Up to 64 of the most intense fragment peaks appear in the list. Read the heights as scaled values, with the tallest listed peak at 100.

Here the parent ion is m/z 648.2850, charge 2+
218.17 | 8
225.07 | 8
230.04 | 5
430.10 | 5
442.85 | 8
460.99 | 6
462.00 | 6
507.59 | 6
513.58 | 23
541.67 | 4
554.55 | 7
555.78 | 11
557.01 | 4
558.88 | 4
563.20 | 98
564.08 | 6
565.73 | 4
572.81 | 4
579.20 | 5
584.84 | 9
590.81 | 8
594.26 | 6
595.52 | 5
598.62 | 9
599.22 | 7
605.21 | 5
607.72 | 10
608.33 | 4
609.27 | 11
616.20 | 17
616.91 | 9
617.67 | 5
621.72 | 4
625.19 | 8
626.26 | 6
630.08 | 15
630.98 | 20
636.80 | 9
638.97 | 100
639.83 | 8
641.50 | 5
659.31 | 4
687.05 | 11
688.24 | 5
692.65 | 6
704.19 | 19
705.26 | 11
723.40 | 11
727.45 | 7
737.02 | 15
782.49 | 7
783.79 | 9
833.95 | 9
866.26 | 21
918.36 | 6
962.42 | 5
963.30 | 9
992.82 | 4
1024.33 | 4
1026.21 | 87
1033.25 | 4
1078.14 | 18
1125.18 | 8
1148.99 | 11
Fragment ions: 638.97 (p-H2O^2), 563.20 (y9^2), 1026.21 (y8), 513.58 (y8^2), 866.26 (y7), 1078.14 (b9), 737.02 (y6), 1148.99 (b10), 687.05 (b6), 833.95 (b7), 598.62 (y10^2), 963.30 (b8), 1125.18 (y9), 688.24 (b6 M+1), 430.10 (b4), 558.88 (b5)
Best candidate: VAVC[Carbamidomethyl]EQM[Oxidation]EDAK
Assignment confidence: 0.99
Molecular formula: C51H86N14O21S2 | Calculated mass: 1294.5533 Da | Error: +1.6 ppm | Intensity explained: 54% | Cleavages seen: 10 of 10 | Protein: DNA mismatch repair protein MutS (mutS, A0A2T5ILG9) | Protein positions: 87-97 | Species: Trichococcus patagoniensis

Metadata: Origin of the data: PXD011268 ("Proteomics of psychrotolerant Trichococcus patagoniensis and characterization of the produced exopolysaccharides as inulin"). organism=Trichococcus patagoniensis. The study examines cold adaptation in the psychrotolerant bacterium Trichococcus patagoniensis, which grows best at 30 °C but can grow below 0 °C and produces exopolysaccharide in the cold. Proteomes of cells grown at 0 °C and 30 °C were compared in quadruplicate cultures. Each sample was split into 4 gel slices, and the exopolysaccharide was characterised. Sample conditions: strain: DSM 18806T; material: cells; treatment: growth at 30 °C; extract: French press lysate, in-gel tryptic digest; fraction: gel slice a. The peptides come from proteins digested with trypsin. Instrument and fragmentation method: LTQ Orbitrap, CID. Fragments were measured at unit resolution, so match them within 0.5 m/z.